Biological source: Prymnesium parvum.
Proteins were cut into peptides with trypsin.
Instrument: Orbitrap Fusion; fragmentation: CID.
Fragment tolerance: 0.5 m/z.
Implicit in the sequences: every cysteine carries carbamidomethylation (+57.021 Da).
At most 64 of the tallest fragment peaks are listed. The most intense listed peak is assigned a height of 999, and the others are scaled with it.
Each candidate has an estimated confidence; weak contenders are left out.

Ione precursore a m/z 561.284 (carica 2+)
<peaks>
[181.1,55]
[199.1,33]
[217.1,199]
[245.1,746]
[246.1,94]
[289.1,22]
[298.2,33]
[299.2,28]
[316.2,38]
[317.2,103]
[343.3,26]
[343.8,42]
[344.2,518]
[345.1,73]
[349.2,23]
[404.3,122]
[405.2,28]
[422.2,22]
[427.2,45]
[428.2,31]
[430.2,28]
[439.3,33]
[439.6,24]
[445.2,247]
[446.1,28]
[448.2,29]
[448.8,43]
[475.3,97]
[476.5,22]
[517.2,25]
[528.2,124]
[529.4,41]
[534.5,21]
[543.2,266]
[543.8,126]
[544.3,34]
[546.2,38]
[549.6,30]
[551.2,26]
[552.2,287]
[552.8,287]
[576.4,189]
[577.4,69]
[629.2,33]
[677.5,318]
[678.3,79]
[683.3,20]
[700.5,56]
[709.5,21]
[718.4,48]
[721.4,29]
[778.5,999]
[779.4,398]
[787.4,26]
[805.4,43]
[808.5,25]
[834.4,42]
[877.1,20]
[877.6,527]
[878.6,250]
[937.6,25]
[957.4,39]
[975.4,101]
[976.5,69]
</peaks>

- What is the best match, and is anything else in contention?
  DEVTTTASGLK
Confidence: confident, 99%

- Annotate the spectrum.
  317.2 → y3
404.3 → y4
475.3 → y5
576.4 → y6
677.5 → y7
778.5 → y8
877.6 → y9
439.3 → y9++
245.1 → b2
344.2 → b3
445.2 → b4
546.2 → b5
718.4 → b7
805.4 → b8
975.4 → b10
427.2 → b4-H2O
528.2 → b5-H2O
629.2 → b6-H2O
787.4 → b8-H2O
957.4 → b10-H2O
217.1 → a2
316.2 → a3
834.4 → a9
552.2 → precursor-H2O++
405.2 → y4 13C
446.1 → b4 13C
476.5 → y5 13C
529.4 → b5-H2O 13C
577.4 → y6 13C
678.3 → y7 13C
779.4 → y8 13C
878.6 → y9 13C
976.5 → b10 13C